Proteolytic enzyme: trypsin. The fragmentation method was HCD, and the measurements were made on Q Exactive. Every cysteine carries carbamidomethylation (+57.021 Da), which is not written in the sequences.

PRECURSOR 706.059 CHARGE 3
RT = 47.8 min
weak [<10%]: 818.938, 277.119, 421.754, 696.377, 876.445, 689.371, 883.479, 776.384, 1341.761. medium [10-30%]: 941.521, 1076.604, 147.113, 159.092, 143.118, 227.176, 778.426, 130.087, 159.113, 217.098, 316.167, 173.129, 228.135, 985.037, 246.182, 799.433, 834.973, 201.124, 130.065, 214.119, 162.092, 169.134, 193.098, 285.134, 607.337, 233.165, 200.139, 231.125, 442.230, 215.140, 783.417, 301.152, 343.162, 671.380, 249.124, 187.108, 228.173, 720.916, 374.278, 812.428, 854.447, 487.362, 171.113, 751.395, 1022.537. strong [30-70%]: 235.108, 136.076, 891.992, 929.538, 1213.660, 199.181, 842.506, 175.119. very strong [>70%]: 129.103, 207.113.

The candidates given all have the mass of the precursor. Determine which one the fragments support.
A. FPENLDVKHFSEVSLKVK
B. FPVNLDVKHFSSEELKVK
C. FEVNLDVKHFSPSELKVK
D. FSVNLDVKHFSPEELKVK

Result: D, FSVNLDVKHFSPEELKVK.

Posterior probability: 99%
Annotated peaks: 147.11: y1 | 246.18: y2 | 374.28: y3 | 487.36: y4 | 842.51: y7 | 421.75: y7^2 | 929.54: y8 | 1076.60: y9 | 1213.66: y10 | 607.34: y10^2 | 1341.76: y11 | 671.38: y11^2 | 720.92: y12^2 | 778.43: y13^2 | 834.97: y14^2 | 891.99: y15^2 | 941.52: y16^2 | 985.04: y17^2 | 235.11: b2 | 129.10: y1-H2O | 130.09: y1-NH3 | 228.17: y2-H2O | 883.48: y15-NH3^2 | 217.10: b2-H2O | 316.17: b3-H2O | 1022.54: b9-H2O | 207.11: a2 | 159.11: internal SV-CO | 187.11: internal SV | 200.14: internal NL-CO | 214.12: internal VN | 228.14: internal NL | 285.13: internal HF | 301.15: internal SVN | 343.16: internal NLD | 442.23: internal VNLD